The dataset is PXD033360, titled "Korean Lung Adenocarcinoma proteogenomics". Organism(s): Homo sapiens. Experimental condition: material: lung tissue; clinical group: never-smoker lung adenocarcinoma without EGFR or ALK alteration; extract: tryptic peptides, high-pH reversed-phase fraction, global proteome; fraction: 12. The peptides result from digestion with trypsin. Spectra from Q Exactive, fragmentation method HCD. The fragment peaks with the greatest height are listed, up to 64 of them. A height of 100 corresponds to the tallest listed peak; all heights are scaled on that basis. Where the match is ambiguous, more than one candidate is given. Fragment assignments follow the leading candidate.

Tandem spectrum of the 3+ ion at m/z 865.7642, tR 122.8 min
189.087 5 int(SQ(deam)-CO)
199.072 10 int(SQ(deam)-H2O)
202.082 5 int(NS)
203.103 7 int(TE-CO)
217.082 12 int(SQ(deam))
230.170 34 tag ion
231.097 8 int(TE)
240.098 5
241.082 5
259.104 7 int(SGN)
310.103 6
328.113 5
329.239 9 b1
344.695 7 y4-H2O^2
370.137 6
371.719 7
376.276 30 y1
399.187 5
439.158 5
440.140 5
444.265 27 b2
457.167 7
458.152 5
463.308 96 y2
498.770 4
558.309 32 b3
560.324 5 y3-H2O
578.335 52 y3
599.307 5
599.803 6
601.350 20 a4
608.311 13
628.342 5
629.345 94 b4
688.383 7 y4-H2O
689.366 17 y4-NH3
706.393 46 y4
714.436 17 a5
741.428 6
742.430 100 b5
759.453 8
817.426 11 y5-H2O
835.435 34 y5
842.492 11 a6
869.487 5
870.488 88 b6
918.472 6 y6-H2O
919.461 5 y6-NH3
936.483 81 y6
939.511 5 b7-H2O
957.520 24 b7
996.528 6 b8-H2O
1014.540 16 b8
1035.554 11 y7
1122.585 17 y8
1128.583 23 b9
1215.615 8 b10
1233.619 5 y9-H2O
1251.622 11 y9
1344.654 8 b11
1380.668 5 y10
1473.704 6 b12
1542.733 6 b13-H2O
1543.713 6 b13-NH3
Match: (tmt)-VDNALQSGNSQ(deam)ESVTEQDSK(tmt), very high
Chemical formula: C100[13C]8H177N27[15N]2O44
Precursor mass error: -0.2 ppm
Intensity explained: 90%
Measured neutral mass: 2594.271 Da
Order not fixed by the main ion series: none